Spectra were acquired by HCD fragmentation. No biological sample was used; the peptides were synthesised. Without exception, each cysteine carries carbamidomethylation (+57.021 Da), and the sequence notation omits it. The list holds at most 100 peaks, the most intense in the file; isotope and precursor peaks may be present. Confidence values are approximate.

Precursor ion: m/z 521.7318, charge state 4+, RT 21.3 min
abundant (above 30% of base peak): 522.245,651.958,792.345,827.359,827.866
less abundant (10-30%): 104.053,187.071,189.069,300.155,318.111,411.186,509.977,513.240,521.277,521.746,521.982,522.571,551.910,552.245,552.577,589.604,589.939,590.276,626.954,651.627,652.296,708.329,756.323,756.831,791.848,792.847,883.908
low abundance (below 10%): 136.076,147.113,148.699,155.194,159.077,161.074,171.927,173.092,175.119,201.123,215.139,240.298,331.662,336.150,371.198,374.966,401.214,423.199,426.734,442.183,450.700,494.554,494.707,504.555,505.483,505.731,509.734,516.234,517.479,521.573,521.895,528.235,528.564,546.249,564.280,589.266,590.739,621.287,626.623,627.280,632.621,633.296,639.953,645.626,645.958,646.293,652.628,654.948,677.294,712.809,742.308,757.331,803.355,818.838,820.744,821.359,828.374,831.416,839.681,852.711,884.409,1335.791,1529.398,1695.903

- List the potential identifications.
  MGELAASANHGHSPCYPER (99%)

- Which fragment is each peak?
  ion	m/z
y14++ M+1	792.345
y15++	827.359
y15++ M+1	827.866
y18+++ M+1	651.958
y18+++	651.627
immonium M	104.053
y14++	791.848
y13++	756.323
y16+++	589.604
y15+++	551.910
y16+++ M+1	589.939
y15+++ M+1	552.245
y18+++ M+2	652.296
y13++ M+1	756.831
y14++ M+2	792.847
y16++	883.908
b2	189.069
GEL internal	300.155
b3	318.111
y15+++ M+2	552.577
y16+++ M+2	590.276
GE internal	187.071
y6++	411.186
y14+++	528.235
precursor-NH3++++	517.479
y15++ M+2	828.374
y3	401.214
y11++	677.294
y13++ M+2	757.331
y13+++	504.555
y12++	712.809
y1	175.119
y6	821.359
y4	564.280
y18+++ M+3	652.628
y16++ M+1	884.409
a2	161.074
y15-NH3++	818.838
AS internal	159.077
y17+++	632.621
y6-H2O	803.355
immonium Y	136.076

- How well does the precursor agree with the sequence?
  The error is -0.9 ppm, given a calculated m/z of 521.7323.

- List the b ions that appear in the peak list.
  b2 and b3.